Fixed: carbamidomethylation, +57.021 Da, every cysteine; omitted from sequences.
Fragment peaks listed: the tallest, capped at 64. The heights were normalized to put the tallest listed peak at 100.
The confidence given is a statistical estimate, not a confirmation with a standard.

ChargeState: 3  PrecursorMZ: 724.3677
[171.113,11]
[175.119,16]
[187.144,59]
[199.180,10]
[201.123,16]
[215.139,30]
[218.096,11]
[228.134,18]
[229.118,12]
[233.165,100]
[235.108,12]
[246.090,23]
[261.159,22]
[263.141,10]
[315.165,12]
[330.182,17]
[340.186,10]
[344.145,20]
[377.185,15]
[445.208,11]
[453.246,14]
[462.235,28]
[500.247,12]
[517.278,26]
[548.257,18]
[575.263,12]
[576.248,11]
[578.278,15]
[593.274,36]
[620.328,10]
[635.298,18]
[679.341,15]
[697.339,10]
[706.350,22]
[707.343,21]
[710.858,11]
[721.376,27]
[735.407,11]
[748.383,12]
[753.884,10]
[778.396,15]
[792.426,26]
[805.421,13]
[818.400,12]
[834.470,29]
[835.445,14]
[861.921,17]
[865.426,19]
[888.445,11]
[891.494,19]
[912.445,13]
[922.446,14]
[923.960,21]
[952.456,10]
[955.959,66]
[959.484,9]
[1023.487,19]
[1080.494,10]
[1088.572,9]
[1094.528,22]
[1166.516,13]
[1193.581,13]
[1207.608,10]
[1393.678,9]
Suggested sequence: FISTSEIDALAAM(+15.99)VSDSNKR
Confidence: 90%
Calculated mass: 2170.0576 Da
Precursor error: +10.9 ppm
Explained intensity: 36%
Cleavages seen: 13 of 19
Ions assigned: [(233.165, "a2"), (955.959, "y18 2+"), (706.350, "y6"), (261.159, "b2"), (1094.528, "y10"), (923.960, "y18-CH4SO 2+"), (1023.487, "y9"), (330.182, "b3-H2O"), (861.921, "y16 2+"), (175.119, "y1"), (778.396, "b7"), (912.445, "y17 2+"), (805.421, "y7"), (818.400, "y15 2+"), (753.884, "y14 2+"), (697.339, "y13 2+"), (952.456, "y8"), (1207.608, "y11"), (1393.678, "y13")]

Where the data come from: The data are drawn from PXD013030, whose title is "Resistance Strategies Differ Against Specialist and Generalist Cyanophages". enzyme=trypsin. Instrument used: Q Exactive. Fragmentation used: HCD.